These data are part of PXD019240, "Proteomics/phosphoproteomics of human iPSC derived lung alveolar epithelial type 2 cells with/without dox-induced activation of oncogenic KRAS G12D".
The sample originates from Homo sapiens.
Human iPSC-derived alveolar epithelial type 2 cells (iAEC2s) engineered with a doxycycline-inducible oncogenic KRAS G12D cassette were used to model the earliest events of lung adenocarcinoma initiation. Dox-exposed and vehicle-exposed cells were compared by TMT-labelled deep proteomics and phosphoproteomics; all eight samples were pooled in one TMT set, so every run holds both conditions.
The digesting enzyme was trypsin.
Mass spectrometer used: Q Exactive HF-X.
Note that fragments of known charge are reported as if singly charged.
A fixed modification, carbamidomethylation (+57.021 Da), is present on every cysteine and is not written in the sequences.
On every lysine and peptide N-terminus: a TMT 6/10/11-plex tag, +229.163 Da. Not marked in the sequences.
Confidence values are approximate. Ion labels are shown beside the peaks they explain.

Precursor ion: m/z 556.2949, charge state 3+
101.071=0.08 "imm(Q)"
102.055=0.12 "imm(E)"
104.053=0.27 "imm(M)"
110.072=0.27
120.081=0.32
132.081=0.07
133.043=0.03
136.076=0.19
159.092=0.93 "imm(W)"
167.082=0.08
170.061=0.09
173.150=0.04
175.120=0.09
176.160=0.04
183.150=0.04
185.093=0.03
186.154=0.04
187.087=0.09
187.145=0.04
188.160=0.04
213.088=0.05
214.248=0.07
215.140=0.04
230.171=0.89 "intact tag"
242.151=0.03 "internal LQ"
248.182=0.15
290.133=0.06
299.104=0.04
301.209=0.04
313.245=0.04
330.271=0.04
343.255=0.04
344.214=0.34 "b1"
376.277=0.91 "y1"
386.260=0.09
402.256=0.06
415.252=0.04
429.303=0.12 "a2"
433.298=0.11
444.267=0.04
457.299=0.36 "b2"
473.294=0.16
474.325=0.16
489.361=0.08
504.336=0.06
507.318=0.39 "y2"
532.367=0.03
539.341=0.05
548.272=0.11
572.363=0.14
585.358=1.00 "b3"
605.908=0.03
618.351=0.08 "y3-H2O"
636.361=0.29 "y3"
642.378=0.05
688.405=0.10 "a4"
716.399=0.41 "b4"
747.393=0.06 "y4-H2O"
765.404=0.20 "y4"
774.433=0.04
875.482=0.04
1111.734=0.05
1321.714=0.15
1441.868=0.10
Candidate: NLQMWEEMK (0.99)
Chemical formula: C68[13C]8H121N15[15N]2O20S2
Theoretical neutral mass: 1665.8624 Da
Precursor mass error: +0.3 ppm
Observed mass: 1665.863 Da
Residues whose order the peaks leave open: none